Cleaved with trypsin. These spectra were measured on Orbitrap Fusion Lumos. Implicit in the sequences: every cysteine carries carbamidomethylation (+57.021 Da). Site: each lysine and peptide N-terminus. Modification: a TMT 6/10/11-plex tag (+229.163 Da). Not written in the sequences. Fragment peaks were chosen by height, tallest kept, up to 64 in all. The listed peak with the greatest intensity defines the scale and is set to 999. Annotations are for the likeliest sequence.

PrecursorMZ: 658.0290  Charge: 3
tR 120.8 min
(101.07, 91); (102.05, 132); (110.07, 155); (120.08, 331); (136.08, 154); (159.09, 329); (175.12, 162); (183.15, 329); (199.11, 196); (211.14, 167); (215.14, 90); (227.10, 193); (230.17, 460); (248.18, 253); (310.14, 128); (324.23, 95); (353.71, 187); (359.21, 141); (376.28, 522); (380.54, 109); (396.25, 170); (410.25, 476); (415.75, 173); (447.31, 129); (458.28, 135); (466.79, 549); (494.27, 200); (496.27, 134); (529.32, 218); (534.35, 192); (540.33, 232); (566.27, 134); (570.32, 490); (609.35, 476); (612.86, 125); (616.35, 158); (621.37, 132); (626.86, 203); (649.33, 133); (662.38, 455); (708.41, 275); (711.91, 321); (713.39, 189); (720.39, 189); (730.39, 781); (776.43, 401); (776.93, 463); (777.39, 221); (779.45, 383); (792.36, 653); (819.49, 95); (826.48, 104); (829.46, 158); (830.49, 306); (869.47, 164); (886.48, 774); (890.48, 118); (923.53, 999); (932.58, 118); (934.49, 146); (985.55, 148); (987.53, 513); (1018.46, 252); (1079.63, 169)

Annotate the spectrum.
175.12 -> y(1) +R | 649.33 -> y(5) | 777.39 -> y(6) +Q | 890.48 -> y(7) +L | 987.53 -> y(8) +P | 494.27 -> y(8)^2 | 359.21 -> b(1) +E | 458.28 -> b(2) +V | 529.32 -> b(3) +A | 616.35 -> b(4) +S | 730.39 -> b(5) +N | 829.46 -> b(6) +V | 886.48 -> b(7) +G | 985.55 -> b(8) +V | 713.39 -> y(6)-CH4SO | 826.48 -> y(7)-CH4SO | 923.53 -> y(8)-CH4SO | 101.07 -> imm. Q | 102.05 -> imm. E | 230.17 -> cleaved tag

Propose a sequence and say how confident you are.
EVASNVGVPLQDLM(ox)VR
Estimated probability: 99%
Other candidates: -

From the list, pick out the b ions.
b1, b2, b3, b4, b5, b6, b7 and b8.

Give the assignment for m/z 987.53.
The signal at m/z 987.53 is annotated y(8): the last 8 residues (PLQDLMVR), charge 1+.